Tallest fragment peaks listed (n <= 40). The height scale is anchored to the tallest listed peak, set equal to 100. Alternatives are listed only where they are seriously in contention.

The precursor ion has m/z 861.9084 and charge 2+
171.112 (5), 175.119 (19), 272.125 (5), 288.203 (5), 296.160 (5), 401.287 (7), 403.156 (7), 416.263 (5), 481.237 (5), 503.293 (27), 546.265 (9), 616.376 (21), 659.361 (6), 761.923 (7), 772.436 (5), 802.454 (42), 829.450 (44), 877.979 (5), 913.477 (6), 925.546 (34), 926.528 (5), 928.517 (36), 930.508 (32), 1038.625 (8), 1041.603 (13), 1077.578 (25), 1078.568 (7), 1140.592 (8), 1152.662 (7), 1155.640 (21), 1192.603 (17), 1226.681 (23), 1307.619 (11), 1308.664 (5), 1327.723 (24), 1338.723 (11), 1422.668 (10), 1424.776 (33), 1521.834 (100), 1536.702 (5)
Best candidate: VSNDDDFQWLSQLR
Estimated probability: 0.99
Molecular formula: C75H111N21O26
Theoretical neutral mass: 1721.8009 Da
Explained intensity: 33%
Bonds covered: 12 of 13
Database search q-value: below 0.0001
Protein: AAA+ ATPase domain-containing protein (g.36594, A0A1B6F584)
Location: 202-215
Neutral mass: 1721.802 Da
Ions assigned: 175.119 y1, 288.203 y2, 416.263 y3, 503.293 y4, 616.376 y5, 802.454 y6, 930.508 y7, 1077.578 y8, 1192.603 y9, 1307.619 y10, 1422.668 y11, 1536.702 y12, 913.477 y7-17
Another precursor seems to contribute: LSPPTANLVGLLAENGR [z=2] - 546.265 y5, 829.450 y8, 928.517 y9, 1041.603 y10, 1155.640 y11, 1226.681 y12, 1327.723 y13, 1424.776 y14, 1521.834 y15

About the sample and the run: Experimental condition: organism: Cuerna striata; material: spermatostyles (pooled from several males); extract: SDS-PAGE gel slice, in-gel tryptic digest; fraction: gel slice 2. Digestion was done with trypsin. Instrument: Orbitrap Fusion Lumos.